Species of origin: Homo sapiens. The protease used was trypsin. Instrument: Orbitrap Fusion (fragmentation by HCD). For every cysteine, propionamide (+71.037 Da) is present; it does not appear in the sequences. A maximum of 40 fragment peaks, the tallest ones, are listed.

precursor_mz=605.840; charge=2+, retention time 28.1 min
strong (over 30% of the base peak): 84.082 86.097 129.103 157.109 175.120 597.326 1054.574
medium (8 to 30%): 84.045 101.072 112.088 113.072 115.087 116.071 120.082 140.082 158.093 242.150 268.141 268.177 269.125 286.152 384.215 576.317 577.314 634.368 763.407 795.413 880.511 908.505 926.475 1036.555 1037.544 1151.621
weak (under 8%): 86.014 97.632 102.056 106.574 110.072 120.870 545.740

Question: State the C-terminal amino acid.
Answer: R (arginine).

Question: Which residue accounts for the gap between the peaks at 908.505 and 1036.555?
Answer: Subtraction gives 128.050, which matches the residue mass of glutamine (Q) (128.059).

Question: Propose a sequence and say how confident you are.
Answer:
* RKYEAFLQR (0.99)

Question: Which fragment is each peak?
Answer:
84.05  imm E-H2O
84.08  imm K-NH3
86.10  imm L/I
101.07  imm Q
102.06  imm E
112.09  imm R-NH3
120.08  imm F
157.11  y1-H2O
158.09  y1-NH3
175.12  y1
242.15  int. LQ
268.18  b2-NH3
286.15  y2-NH3
577.31  b4
597.33  parent-NH3++
634.37  y5
763.41  y6
795.41  b6
880.51  a7
908.51  b7
926.48  y7
1036.56  b8
1037.54  y8-NH3
1054.57  y8

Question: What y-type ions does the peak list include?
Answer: y1, y5, y6, y7 and y8.

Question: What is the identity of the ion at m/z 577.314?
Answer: Assignment for m/z 577.314: b4, i.e. the first 4 residues (RKYE), charge 1+.